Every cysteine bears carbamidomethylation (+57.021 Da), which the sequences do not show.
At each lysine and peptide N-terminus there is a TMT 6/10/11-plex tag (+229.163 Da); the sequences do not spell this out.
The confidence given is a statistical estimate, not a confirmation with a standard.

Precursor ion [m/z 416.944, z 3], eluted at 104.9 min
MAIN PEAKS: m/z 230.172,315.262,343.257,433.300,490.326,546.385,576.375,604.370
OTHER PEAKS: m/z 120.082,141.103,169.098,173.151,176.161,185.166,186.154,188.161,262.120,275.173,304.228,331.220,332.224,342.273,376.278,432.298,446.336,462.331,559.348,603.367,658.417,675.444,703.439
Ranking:
- IFNVLGK, probability 99%
PTMs: only the fixed ones
Calculated mass: 1247.8007 Da
Explained intensity: 94%
Cleavages seen: 6 of 6
Protein match: ATP synthase subunit beta (atpD, B8FZ34)
Species: Desulfitobacterium hafniense
Precursor neutral mass: 1247.810 Da
Peak identities:
- y1, 376.278
- y2, 433.300
- y3, 546.385
- b1, 343.257
- b2, 490.326
- b3, 604.370
- b4, 703.439
- a1, 315.262
- a2, 462.331
- a3, 576.375
- a4, 675.444
- int(FN), 262.120
- imm. F, 120.082
- whole tag, 230.172

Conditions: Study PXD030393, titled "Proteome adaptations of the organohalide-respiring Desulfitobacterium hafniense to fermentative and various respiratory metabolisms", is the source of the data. organism=Desulfitobacterium hafniense DCB-2. The sample: strain: DCB-2; material: cells; extract: OFF-Gel peptide fraction; fraction: 12. Proteolysis was carried out with trypsin. Instrument: Orbitrap Fusion Lumos; fragmentation: HCD.